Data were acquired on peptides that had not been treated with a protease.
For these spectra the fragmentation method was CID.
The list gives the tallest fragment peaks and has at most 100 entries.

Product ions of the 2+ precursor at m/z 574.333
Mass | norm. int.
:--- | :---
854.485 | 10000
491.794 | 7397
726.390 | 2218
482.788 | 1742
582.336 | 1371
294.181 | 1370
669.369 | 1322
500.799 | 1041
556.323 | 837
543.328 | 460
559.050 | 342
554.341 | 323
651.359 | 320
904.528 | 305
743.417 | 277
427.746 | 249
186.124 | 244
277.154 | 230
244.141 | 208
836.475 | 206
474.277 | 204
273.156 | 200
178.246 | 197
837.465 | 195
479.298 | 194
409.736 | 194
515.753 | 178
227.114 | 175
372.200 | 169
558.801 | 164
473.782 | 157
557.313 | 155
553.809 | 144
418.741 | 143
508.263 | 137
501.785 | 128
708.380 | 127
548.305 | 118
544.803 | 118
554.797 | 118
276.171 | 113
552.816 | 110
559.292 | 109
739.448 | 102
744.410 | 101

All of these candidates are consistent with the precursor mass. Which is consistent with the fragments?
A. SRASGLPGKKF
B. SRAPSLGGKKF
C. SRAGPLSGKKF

C
b and y ions matched in the spectrum: 9 for A, 9 for B and 11 for C.

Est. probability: 99%
Ion assignments: GK internal at 186.12 | b2-NH3+ at 227.11 | b2+ at 244.14 | SGK internal at 273.16 | y2-H2O+ at 276.17 | y2-NH3+ at 277.15 | y2+ at 294.18 | b4+ at 372.20 | b9-H2O++ at 418.74 | b9++ at 427.75 | y4+ at 479.30 | b10-H2O++ at 482.79 | b10++ at 491.79 | a6+ at 554.34 | b6+ at 582.34 | b7-H2O+ at 651.36 | b7+ at 669.37 | b8-H2O+ at 708.38 | b8+ at 726.39 | b9-H2O+ at 836.48 | b9-NH3+ at 837.47 | b9+ at 854.49 | y9+ at 904.53